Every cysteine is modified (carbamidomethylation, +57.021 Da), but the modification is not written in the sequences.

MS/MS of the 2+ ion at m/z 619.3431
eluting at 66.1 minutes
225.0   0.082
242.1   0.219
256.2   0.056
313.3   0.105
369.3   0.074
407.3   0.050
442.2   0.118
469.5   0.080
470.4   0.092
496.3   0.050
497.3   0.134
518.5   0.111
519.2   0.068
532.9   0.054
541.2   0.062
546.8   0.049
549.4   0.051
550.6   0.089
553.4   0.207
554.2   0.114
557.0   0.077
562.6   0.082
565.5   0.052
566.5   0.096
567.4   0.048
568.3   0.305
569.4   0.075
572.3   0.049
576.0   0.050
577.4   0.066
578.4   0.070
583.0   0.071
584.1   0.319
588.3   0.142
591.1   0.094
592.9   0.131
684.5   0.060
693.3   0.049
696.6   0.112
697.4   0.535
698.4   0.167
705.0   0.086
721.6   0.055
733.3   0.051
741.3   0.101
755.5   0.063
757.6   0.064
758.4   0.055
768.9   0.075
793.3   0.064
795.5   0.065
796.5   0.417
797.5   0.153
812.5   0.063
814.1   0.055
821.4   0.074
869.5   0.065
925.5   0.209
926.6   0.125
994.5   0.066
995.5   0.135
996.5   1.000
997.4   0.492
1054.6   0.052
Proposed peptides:
  IQAEVEAQLAR(+10), high, 99%
Modified residues: a heavy SILAC label on R11 | Formula: C46[13C]6H90N12[15N]4O18 | Precursor error: +1.2 ppm | Share of listed intensity explained: 55% | Precursor neutral mass: 1236.672 Da
Labelled peaks: {"y2": 256.2, "y3": 369.3, "y4": 497.3, "y5": 568.3, "y6": 697.4, "y7": 796.5, "y8": 925.5, "y9": 996.5, "b2": 242.1, "b3": 313.3, "b4": 442.2, "b5": 541.2, "b7": 741.3, "b8": 869.5, "b2-NH3": 225.0, "y5 isotope": 569.4, "y6 isotope": 698.4, "y7 isotope": 797.5, "y8 isotope": 926.6, "y9 isotope": 997.4}

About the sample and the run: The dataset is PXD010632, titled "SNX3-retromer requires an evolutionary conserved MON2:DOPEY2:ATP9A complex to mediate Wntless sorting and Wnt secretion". Sample source (organism): Homo sapiens. Sample conditions: strain: RPE-1; material: cell lysate; extract: GFP nanotrap immunoprecipitation; silac channels: GFP (light), GFP-SNX3 (medium), GFP-SNX12 (heavy). Proteins were digested with trypsin. Instrument used: LTQ Orbitrap Velos. Fragmentation used: CID. Fragments were measured at unit resolution, so match them within 0.5 m/z.